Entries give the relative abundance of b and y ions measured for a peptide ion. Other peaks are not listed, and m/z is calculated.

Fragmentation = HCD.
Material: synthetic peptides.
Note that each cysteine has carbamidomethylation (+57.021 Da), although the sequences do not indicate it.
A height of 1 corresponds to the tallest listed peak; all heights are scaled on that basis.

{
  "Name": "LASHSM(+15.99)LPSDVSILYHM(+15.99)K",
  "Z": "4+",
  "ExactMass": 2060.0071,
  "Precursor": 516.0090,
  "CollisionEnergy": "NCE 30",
  "msms": [
  {"mz": 147.11, "intensity": 0.140, "ion": "y1"},
  {"mz": 185.13, "intensity": 0.250, "ion": "b2"},
  {"mz": 294.15, "intensity": 0.340, "ion": "y2"},
  {"mz": 322.15, "intensity": 0.240, "ion": "b6^2"},
  {"mz": 354.18, "intensity": 0.220, "ion": "y5^2"},
  {"mz": 378.69, "intensity": 0.050, "ion": "b7^2"},
  {"mz": 410.72, "intensity": 0.110, "ion": "y6^2"},
  {"mz": 431.21, "intensity": 0.450, "ion": "y3"},
  {"mz": 435.89, "intensity": 0.320, "ion": "y11^3"},
  {"mz": 454.24, "intensity": 0.210, "ion": "y7^2"},
  {"mz": 496.25, "intensity": 0.150, "ion": "b5"},
  {"mz": 528.24, "intensity": 0.220, "ion": "b10^2"},
  {"mz": 561.29, "intensity": 0.200, "ion": "y9^2"},
  {"mz": 594.27, "intensity": 1.000, "ion": "y4"},
  {"mz": 604.80, "intensity": 0.280, "ion": "y10^2"},
  {"mz": 626.30, "intensity": 0.200, "ion": "y16^3"},
  {"mz": 649.98, "intensity": 0.440, "ion": "y17^3"},
  {"mz": 653.33, "intensity": 0.920, "ion": "y11^2"},
  {"mz": 707.35, "intensity": 0.920, "ion": "y5"},
  {"mz": 709.87, "intensity": 0.070, "ion": "y12^2"},
  {"mz": 756.37, "intensity": 0.500, "ion": "b7"},
  {"mz": 820.44, "intensity": 0.300, "ion": "y6"},
  {"mz": 907.47, "intensity": 0.640, "ion": "y7"},
  {"mz": 1006.54, "intensity": 0.050, "ion": "y8"},
  {"mz": 1055.48, "intensity": 0.200, "ion": "b10"},
  {"mz": 1208.60, "intensity": 0.080, "ion": "y10"},
  {"mz": 1241.58, "intensity": 0.050, "ion": "b12"}
]
}

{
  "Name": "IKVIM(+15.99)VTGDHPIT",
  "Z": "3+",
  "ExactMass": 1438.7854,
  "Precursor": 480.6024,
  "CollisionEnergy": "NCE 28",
  "msms": [
  {"mz": 120.07, "intensity": 0.290, "ion": "y1"},
  {"mz": 233.15, "intensity": 0.020, "ion": "y2"},
  {"mz": 242.19, "intensity": 0.160, "ion": "b2"},
  {"mz": 301.19, "intensity": 0.460, "ion": "b5^2"},
  {"mz": 320.16, "intensity": 0.020, "ion": "y6^2"},
  {"mz": 330.20, "intensity": 0.320, "ion": "y3"},
  {"mz": 341.25, "intensity": 0.090, "ion": "b3"},
  {"mz": 350.72, "intensity": 0.080, "ion": "b6^2"},
  {"mz": 370.68, "intensity": 0.150, "ion": "y7^2"},
  {"mz": 401.25, "intensity": 0.230, "ion": "b7^2"},
  {"mz": 420.22, "intensity": 0.050, "ion": "y8^2"},
  {"mz": 454.34, "intensity": 0.110, "ion": "b4"},
  {"mz": 467.26, "intensity": 0.090, "ion": "y4"},
  {"mz": 493.73, "intensity": 0.050, "ion": "y9^2"},
  {"mz": 550.28, "intensity": 0.030, "ion": "y10^2"},
  {"mz": 555.80, "intensity": 0.160, "ion": "b10^2"},
  {"mz": 582.29, "intensity": 0.060, "ion": "y5"},
  {"mz": 601.37, "intensity": 0.560, "ion": "b5"},
  {"mz": 604.33, "intensity": 0.140, "ion": "b11^2"},
  {"mz": 639.31, "intensity": 1.000, "ion": "y6"},
  {"mz": 660.87, "intensity": 0.110, "ion": "b12^2"},
  {"mz": 663.86, "intensity": 0.340, "ion": "y12^2"},
  {"mz": 700.44, "intensity": 0.240, "ion": "b6"},
  {"mz": 740.36, "intensity": 0.930, "ion": "y7"},
  {"mz": 839.43, "intensity": 0.370, "ion": "y8"},
  {"mz": 973.54, "intensity": 0.030, "ion": "b9"},
  {"mz": 986.46, "intensity": 0.030, "ion": "y9"},
  {"mz": 1110.60, "intensity": 0.030, "ion": "b10"}
]
}

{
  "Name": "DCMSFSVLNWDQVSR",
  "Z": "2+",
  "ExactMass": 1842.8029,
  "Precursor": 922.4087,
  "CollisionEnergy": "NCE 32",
  "msms": [
  {"mz": 175.12, "intensity": 0.120, "ion": "y1"},
  {"mz": 262.15, "intensity": 0.240, "ion": "y2"},
  {"mz": 276.06, "intensity": 1.000, "ion": "b2"},
  {"mz": 361.22, "intensity": 0.120, "ion": "y3"},
  {"mz": 407.11, "intensity": 0.200, "ion": "b3"},
  {"mz": 489.28, "intensity": 0.410, "ion": "y4"},
  {"mz": 494.14, "intensity": 0.160, "ion": "b4"},
  {"mz": 604.30, "intensity": 0.300, "ion": "y5"},
  {"mz": 641.21, "intensity": 0.020, "ion": "b5"},
  {"mz": 728.24, "intensity": 0.040, "ion": "b6"},
  {"mz": 790.38, "intensity": 0.310, "ion": "y6"},
  {"mz": 904.43, "intensity": 0.670, "ion": "y7"},
  {"mz": 940.39, "intensity": 0.020, "ion": "b8"},
  {"mz": 1017.51, "intensity": 0.820, "ion": "y8"},
  {"mz": 1116.58, "intensity": 0.300, "ion": "y9"},
  {"mz": 1203.61, "intensity": 0.680, "ion": "y10"},
  {"mz": 1350.68, "intensity": 0.330, "ion": "y11"},
  {"mz": 1437.71, "intensity": 0.350, "ion": "y12"},
  {"mz": 1568.75, "intensity": 0.090, "ion": "y13"}
]
}

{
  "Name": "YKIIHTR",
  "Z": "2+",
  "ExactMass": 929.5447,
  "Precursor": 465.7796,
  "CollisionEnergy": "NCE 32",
  "msms": [
  {"mz": 175.12, "intensity": 0.130, "ion": "y1"},
  {"mz": 276.17, "intensity": 0.060, "ion": "y2"},
  {"mz": 292.17, "intensity": 0.230, "ion": "b2"},
  {"mz": 320.20, "intensity": 0.040, "ion": "y5^2"},
  {"mz": 384.25, "intensity": 0.210, "ion": "y6^2"},
  {"mz": 405.25, "intensity": 0.150, "ion": "b3"},
  {"mz": 413.23, "intensity": 0.230, "ion": "y3"},
  {"mz": 518.33, "intensity": 0.020, "ion": "b4"},
  {"mz": 526.31, "intensity": 0.540, "ion": "y4"},
  {"mz": 639.39, "intensity": 1.000, "ion": "y5"},
  {"mz": 767.49, "intensity": 0.070, "ion": "y6"}
]
}

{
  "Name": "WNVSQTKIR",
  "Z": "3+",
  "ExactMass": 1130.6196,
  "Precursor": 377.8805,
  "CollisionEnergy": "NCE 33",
  "msms": [
  {"mz": 175.12, "intensity": 0.530, "ion": "y1"},
  {"mz": 259.18, "intensity": 0.040, "ion": "y4^2"},
  {"mz": 288.20, "intensity": 0.450, "ion": "y2"},
  {"mz": 301.13, "intensity": 0.030, "ion": "b2"},
  {"mz": 323.21, "intensity": 0.030, "ion": "y5^2"},
  {"mz": 366.72, "intensity": 0.390, "ion": "y6^2"},
  {"mz": 416.30, "intensity": 0.290, "ion": "y3"},
  {"mz": 473.28, "intensity": 0.030, "ion": "y8^2"},
  {"mz": 487.23, "intensity": 0.020, "ion": "b4"},
  {"mz": 517.35, "intensity": 0.670, "ion": "y4"},
  {"mz": 645.40, "intensity": 0.260, "ion": "y5"},
  {"mz": 732.44, "intensity": 1.000, "ion": "y6"},
  {"mz": 831.50, "intensity": 0.030, "ion": "y7"}
]
}

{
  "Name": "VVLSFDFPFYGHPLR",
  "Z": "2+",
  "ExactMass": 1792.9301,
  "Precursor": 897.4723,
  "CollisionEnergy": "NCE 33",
  "msms": [
  {"mz": 175.12, "intensity": 0.110, "ion": "y1"},
  {"mz": 199.14, "intensity": 0.490, "ion": "b2"},
  {"mz": 288.20, "intensity": 0.030, "ion": "y2"},
  {"mz": 312.23, "intensity": 0.110, "ion": "b3"},
  {"mz": 385.26, "intensity": 0.320, "ion": "y3"},
  {"mz": 399.26, "intensity": 0.040, "ion": "b4"},
  {"mz": 493.76, "intensity": 0.150, "ion": "y8^2"},
  {"mz": 522.31, "intensity": 0.070, "ion": "y4"},
  {"mz": 567.30, "intensity": 0.100, "ion": "y9^2"},
  {"mz": 579.34, "intensity": 0.230, "ion": "y5"},
  {"mz": 624.81, "intensity": 0.030, "ion": "y10^2"},
  {"mz": 661.36, "intensity": 0.050, "ion": "b6"},
  {"mz": 698.35, "intensity": 0.040, "ion": "y11^2"},
  {"mz": 741.86, "intensity": 0.040, "ion": "y12^2"},
  {"mz": 742.40, "intensity": 0.150, "ion": "y6"},
  {"mz": 808.42, "intensity": 0.030, "ion": "b7"},
  {"mz": 847.94, "intensity": 0.030, "ion": "y14^2"},
  {"mz": 889.47, "intensity": 0.090, "ion": "y7"},
  {"mz": 986.52, "intensity": 1.000, "ion": "y8"},
  {"mz": 1133.59, "intensity": 0.410, "ion": "y9"},
  {"mz": 1248.62, "intensity": 0.260, "ion": "y10"},
  {"mz": 1395.68, "intensity": 0.180, "ion": "y11"},
  {"mz": 1482.72, "intensity": 0.270, "ion": "y12"},
  {"mz": 1595.80, "intensity": 0.160, "ion": "y13"}
]
}

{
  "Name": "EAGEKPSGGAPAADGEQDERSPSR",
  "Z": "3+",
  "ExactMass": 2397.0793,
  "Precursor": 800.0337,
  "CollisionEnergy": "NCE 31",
  "msms": [
  {"mz": 175.12, "intensity": 0.020, "ion": "y1"},
  {"mz": 201.09, "intensity": 0.020, "ion": "b2"},
  {"mz": 258.11, "intensity": 0.030, "ion": "b3"},
  {"mz": 301.67, "intensity": 0.020, "ion": "y5^2"},
  {"mz": 359.20, "intensity": 0.010, "ion": "y3"},
  {"mz": 366.19, "intensity": 0.070, "ion": "y6^2"},
  {"mz": 387.15, "intensity": 0.060, "ion": "b4"},
  {"mz": 446.24, "intensity": 0.020, "ion": "y4"},
  {"mz": 487.74, "intensity": 0.020, "ion": "y8^2"},
  {"mz": 515.25, "intensity": 0.010, "ion": "b5"},
  {"mz": 580.77, "intensity": 0.200, "ion": "y10^2"},
  {"mz": 731.38, "intensity": 0.040, "ion": "y6"},
  {"mz": 757.85, "intensity": 0.080, "ion": "y14^2"},
  {"mz": 793.36, "intensity": 0.020, "ion": "y15^2"},
  {"mz": 821.87, "intensity": 0.030, "ion": "y16^2"},
  {"mz": 850.39, "intensity": 0.060, "ion": "y17^2"},
  {"mz": 884.41, "intensity": 0.010, "ion": "b10"},
  {"mz": 893.90, "intensity": 0.070, "ion": "y18^2"},
  {"mz": 942.43, "intensity": 1.000, "ion": "y19^2"},
  {"mz": 1006.48, "intensity": 0.040, "ion": "y20^2"},
  {"mz": 1099.51, "intensity": 0.010, "ion": "y22^2"},
  {"mz": 1160.53, "intensity": 0.040, "ion": "y10"},
  {"mz": 1238.56, "intensity": 0.020, "ion": "b14"}
]
}

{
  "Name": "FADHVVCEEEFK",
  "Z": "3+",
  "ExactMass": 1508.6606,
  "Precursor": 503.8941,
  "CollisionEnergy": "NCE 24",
  "msms": [
  {"mz": 147.11, "intensity": 0.060, "ion": "y1"},
  {"mz": 219.11, "intensity": 0.110, "ion": "b2"},
  {"mz": 285.64, "intensity": 0.110, "ion": "b5^2"},
  {"mz": 294.18, "intensity": 0.170, "ion": "y2"},
  {"mz": 335.17, "intensity": 0.120, "ion": "b6^2"},
  {"mz": 415.19, "intensity": 0.100, "ion": "b7^2"},
  {"mz": 421.17, "intensity": 0.160, "ion": "y6^2"},
  {"mz": 423.22, "intensity": 0.060, "ion": "y3"},
  {"mz": 470.71, "intensity": 0.070, "ion": "y7^2"},
  {"mz": 471.20, "intensity": 0.160, "ion": "b4"},
  {"mz": 479.71, "intensity": 0.050, "ion": "b8^2"},
  {"mz": 520.24, "intensity": 0.020, "ion": "y8^2"},
  {"mz": 544.23, "intensity": 0.040, "ion": "b9^2"},
  {"mz": 552.27, "intensity": 0.160, "ion": "y4"},
  {"mz": 570.27, "intensity": 0.230, "ion": "b5"},
  {"mz": 588.77, "intensity": 0.080, "ion": "y9^2"},
  {"mz": 608.75, "intensity": 0.040, "ion": "b10^2"},
  {"mz": 646.28, "intensity": 0.590, "ion": "y10^2"},
  {"mz": 669.34, "intensity": 0.200, "ion": "b6"},
  {"mz": 681.31, "intensity": 0.260, "ion": "y5"},
  {"mz": 681.80, "intensity": 1.000, "ion": "y11^2"},
  {"mz": 829.37, "intensity": 0.040, "ion": "b7"},
  {"mz": 841.34, "intensity": 0.360, "ion": "y6"},
  {"mz": 940.41, "intensity": 0.130, "ion": "y7"},
  {"mz": 958.41, "intensity": 0.030, "ion": "b8"},
  {"mz": 1039.48, "intensity": 0.040, "ion": "y8"},
  {"mz": 1087.45, "intensity": 0.020, "ion": "b9"},
  {"mz": 1216.49, "intensity": 0.020, "ion": "b10"}
]
}